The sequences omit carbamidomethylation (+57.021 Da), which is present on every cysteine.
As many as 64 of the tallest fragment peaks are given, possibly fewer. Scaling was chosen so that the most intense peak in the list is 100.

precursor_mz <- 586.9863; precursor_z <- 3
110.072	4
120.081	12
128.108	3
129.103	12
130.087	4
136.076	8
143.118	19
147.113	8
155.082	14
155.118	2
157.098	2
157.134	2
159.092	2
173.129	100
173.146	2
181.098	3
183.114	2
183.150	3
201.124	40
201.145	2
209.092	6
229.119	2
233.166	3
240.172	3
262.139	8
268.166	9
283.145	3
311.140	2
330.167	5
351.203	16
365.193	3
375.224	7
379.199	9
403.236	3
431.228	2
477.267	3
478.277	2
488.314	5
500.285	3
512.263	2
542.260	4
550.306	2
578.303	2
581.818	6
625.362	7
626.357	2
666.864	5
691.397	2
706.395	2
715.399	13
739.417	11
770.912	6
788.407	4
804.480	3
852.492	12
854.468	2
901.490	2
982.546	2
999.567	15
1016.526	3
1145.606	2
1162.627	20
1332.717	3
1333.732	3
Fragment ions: immonium H = 110.07 | immonium F = 120.08 | y1-18 = 129.10 | y1-17 = 130.09 | immonium Y = 136.08 | y1 = 147.11 | internal PG = 155.08 | a2 = 173.13 | b2-18 = 183.11 | b2 = 201.12 | internal VE = 229.12 | y2 = 262.14 | internal PGI = 268.17 | internal YF-28 = 283.15 | internal YF = 311.14 | b3 = 330.17 | internal INH = 365.19 | y3 = 375.22 | internal PGIY = 431.23 | y12^3 = 477.27 | internal INHL = 478.28 | y4 = 488.31 | y8^2 = 500.29 | internal FINH = 512.26 | y9^2 = 581.82 | y5 = 625.36 | y11^2 = 666.86 | y12-18^2 = 706.40 | y12^2 = 715.40 | y6 = 739.42 | y13-18^2 = 770.91 | y7 = 852.49 | y8-17 = 982.55 | y8 = 999.57 | y9-17 = 1145.61 | y9 = 1162.63 | y11 = 1332.72
Ranked matches:
1) TVEPGIYFINHLLDK (0.99)
Modified residues: none; Formula: C83H127N19O23; Calculated mass: 1757.9352 Da; Mass error: +1.1 ppm; Matched intensity: 77%; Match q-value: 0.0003; Neutral mass: 1757.937 Da; Order taken from the database: T1-V2, G5-I6

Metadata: The origin of the sample is Danio rerio. Sample details: material: gastrointestinal tract. The sample was digested using trypsin. These are HCD spectra acquired on Q Exactive HF.